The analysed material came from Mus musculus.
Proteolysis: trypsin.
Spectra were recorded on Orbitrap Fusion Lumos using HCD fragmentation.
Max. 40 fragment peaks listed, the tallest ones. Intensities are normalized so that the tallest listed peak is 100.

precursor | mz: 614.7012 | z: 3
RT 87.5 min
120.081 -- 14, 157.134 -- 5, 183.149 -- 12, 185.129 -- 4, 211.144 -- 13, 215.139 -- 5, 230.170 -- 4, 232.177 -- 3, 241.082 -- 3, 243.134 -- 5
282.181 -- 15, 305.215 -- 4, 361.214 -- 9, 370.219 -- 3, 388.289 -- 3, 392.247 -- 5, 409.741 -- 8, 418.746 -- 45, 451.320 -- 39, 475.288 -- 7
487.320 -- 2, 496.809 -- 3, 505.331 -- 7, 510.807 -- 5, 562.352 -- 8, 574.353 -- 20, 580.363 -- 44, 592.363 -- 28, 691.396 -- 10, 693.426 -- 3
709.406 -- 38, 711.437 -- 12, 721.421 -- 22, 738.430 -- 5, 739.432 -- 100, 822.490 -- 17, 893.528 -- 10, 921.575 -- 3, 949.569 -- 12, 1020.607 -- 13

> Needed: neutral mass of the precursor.
1841.082 Da, found by subtracting 1.00728 from the m/z and multiplying the difference by 3.

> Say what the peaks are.
- 451.32: y1
- 580.36: y2
- 709.41: y3
- 822.49: y4
- 893.53: y5
- 392.25: b1
- 505.33: b2
- 592.36: b3
- 739.43: b4
- 949.57: b6
- 1020.61: b7
- 562.35: y2-H2O
- 691.40: y3-H2O
- 487.32: b2-H2O
- 574.35: b3-H2O
- 721.42: b4-H2O
- 711.44: a4
- 921.58: a6
- 157.13: int(LA-CO)
- 183.15: int(PL-CO)
- 185.13: int(LA)
- 211.14: int(PL)
- 215.14: int(LE-CO)
- 243.13: int(LE)
- 282.18: int(PLA)
- 120.08: imm. F
- 305.22: intact tag

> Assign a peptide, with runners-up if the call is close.
[+304.2071]-SLSFPLALEEK[+304.2071]
Probability: 99%

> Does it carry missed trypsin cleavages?
No site was missed.

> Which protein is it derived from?
Titin (Ttn, A2ASS6), residues 3991 to 4001.

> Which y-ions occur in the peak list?
y1, y2, y3, y4 and y5.

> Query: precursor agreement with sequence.
The m/z calculates to 614.7005, so the error is +1.2 ppm.